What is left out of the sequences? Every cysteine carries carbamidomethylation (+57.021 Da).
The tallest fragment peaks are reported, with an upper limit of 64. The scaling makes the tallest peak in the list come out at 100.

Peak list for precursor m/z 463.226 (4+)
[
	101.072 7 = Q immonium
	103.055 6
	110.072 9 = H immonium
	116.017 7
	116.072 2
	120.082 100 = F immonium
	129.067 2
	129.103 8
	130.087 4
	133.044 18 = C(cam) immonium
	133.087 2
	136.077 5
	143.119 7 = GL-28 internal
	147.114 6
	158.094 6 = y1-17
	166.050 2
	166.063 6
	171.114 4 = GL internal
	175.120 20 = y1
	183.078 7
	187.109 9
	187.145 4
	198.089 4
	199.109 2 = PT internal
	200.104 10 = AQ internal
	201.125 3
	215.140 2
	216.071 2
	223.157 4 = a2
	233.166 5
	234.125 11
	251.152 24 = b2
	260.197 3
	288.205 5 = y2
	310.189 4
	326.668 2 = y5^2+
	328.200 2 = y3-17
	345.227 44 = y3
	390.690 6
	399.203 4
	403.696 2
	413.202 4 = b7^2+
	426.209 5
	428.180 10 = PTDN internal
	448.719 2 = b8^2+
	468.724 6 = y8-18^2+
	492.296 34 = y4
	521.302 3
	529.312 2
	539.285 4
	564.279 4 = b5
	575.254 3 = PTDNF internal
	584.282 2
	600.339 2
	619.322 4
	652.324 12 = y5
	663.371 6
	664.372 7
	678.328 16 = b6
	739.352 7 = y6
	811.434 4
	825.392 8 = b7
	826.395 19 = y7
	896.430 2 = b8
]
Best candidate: LHPTDNFAQSSCFGLR (0.99)
Modifications: only the fixed ones
Elemental formula: C80H120N24O25S
Monoisotopic mass: 1848.8577 Da
Backbone bonds with an ion: 12 of 15
Species: Homo sapiens

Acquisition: The biological source of the sample is Homo sapiens. Proteins were cut into peptides with trypsin. Fragmented using HCD.